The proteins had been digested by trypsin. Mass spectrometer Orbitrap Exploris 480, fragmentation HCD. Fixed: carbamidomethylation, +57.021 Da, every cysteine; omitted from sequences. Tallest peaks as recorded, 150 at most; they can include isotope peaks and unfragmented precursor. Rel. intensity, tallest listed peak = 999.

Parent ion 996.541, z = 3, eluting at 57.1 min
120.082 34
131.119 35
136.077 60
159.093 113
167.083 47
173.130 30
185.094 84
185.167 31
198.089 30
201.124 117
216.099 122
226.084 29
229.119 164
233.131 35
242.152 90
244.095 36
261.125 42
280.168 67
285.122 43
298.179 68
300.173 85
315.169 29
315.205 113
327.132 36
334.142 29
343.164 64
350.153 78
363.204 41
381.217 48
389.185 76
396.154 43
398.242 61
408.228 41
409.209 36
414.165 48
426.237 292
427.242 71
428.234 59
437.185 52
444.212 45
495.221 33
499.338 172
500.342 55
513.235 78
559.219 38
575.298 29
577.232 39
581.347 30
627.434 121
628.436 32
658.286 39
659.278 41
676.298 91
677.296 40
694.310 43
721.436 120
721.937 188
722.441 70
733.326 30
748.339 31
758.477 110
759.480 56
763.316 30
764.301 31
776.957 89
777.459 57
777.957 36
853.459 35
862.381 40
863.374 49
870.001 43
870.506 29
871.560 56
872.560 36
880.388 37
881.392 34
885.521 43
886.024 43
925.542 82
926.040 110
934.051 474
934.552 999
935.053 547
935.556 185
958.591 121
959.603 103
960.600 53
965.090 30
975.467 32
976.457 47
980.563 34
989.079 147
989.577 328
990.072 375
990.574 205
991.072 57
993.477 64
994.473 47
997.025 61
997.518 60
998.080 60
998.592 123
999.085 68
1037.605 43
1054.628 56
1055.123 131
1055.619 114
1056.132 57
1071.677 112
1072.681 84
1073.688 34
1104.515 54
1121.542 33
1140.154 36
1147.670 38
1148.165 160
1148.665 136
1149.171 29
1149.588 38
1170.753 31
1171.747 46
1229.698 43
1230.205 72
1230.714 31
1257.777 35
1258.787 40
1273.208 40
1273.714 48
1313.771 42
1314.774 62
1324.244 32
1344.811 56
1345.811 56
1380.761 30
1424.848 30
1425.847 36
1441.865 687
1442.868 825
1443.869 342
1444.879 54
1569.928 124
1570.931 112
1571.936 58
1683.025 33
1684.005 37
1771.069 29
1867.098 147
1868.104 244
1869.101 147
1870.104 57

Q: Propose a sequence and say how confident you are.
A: VENTSYWLQPSLQPSSVISIMKPVRK, near certain

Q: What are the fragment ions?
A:
499.338 → y4
627.434 → y5
758.477 → y6
871.560 → y7
958.591 → y8
1071.677 → y9
1170.753 → y10
1257.777 → y11
1344.811 → y12
1441.865 → y13
721.436 → y13²⁺
1569.928 → y14
1683.025 → y15
885.521 → y16²⁺
1867.098 → y17
934.051 → y17²⁺
1054.628 → y19²⁺
1147.670 → y20²⁺
229.119 → b2
343.164 → b3
444.212 → b4
694.310 → b6
880.388 → b7
993.477 → b8
1121.542 → b9
1424.848 → y13-NH3
776.957 → y14-NH3²⁺
925.542 → y17-NH3²⁺
989.079 → y18-H2O²⁺
989.577 → y18-NH3²⁺
513.235 → b5-H2O
676.298 → b6-H2O
862.381 → b7-H2O
975.467 → b8-H2O
976.457 → b8-NH3
1104.515 → b9-NH3
201.124 → a2
315.169 → a3
167.083 → internal-PS-H2O
185.094 → internal-PS
198.089 → internal-NT-H2O
216.099 → internal-NT
226.084 → internal-EN-H2O
242.152 → internal-LQ
244.095 → internal-EN
280.168 → internal-PSL-H2O
298.179 → internal-PSL
300.173 → internal-WL
350.153 → internal-YW
426.237 → internal-LQPS
428.234 → internal-WLQ
437.185 → internal-SYW
136.077 → imm Y
159.093 → imm W
427.242 → internal-LQPS 13C
500.342 → y4 13C
628.436 → y5 13C
677.296 → b6-H2O 13C
721.937 → y13²⁺ 13C
722.441 → y13²⁺ 13C2
759.480 → y6 13C
777.459 → y14-NH3²⁺ 13C
777.957 → y14-NH3²⁺ 13C2
872.560 → y7 13C
881.392 → b7 13C
886.024 → y16²⁺ 13C
926.040 → y17-NH3²⁺ 13C
934.552 → y17²⁺ 13C
935.053 → y17²⁺ 13C2
935.556 → y17²⁺ 13C3
959.603 → y8 13C
960.600 → y8 13C2
990.072 → y18-NH3²⁺ 13C
990.574 → y18-NH3²⁺ 13C2
991.072 → y18-NH3²⁺ 13C3
994.473 → b8 13C
1055.123 → y19²⁺ 13C
1055.619 → y19²⁺ 13C2
1072.681 → y9 13C
1073.688 → y9 13C2
1258.787 → y11 13C
1345.811 → y12 13C
1425.847 → y13-NH3 13C
1442.868 → y13 13C
1443.869 → y13 13C2
1444.879 → y13 13C3
1570.931 → y14 13C
1571.936 → y14 13C2
1868.104 → y17 13C
1869.101 → y17 13C2
1870.104 → y17 13C3

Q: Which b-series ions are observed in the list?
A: b2, b3, b4, b6, b7, b8 and b9.

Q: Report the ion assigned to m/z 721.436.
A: Peak m/z 721.436 -> y13²⁺: the last 13 residues (PSSVISIMKPVRK), charge 2+.

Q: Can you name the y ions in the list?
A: y4, y5, y6, y7, y8, y9, y10, y11, y12, y13, y14, y15, y16, y17, y19 and y20.